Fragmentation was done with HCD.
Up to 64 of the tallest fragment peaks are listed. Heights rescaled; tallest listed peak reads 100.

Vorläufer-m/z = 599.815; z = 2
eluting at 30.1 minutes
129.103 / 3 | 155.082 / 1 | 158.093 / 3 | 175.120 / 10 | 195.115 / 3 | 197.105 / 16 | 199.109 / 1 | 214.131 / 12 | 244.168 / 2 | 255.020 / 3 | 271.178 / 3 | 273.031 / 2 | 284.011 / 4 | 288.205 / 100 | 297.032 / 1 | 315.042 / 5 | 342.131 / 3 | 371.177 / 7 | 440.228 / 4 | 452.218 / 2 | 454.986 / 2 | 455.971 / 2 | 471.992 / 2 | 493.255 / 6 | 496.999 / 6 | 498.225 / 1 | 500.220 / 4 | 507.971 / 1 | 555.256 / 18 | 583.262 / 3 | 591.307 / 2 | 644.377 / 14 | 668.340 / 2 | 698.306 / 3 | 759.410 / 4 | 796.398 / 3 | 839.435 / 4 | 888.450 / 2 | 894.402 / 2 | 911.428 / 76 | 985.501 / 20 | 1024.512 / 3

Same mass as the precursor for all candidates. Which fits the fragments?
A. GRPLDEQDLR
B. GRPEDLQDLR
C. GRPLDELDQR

B. Matched b and y fragment ions: 10 for A, 14 for B and 7 for C.

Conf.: near certain
Marked peaks: 158.093 [y1-NH3], 175.120 [y1], 197.105 [b2-NH3], 214.131 [b2], 271.178 [y2-NH3], 288.205 [y2], 342.131 [internal-PED], 440.228 [b4], 493.255 [y8++], 555.256 [b5], 591.307 [p-NH3++], 644.377 [y5], 668.340 [b6], 698.306 [internal-PEDLQD], 759.410 [y6], 796.398 [b7], 888.450 [y7], 894.402 [b8-NH3], 911.428 [b8], 985.501 [y8], 1024.512 [b9]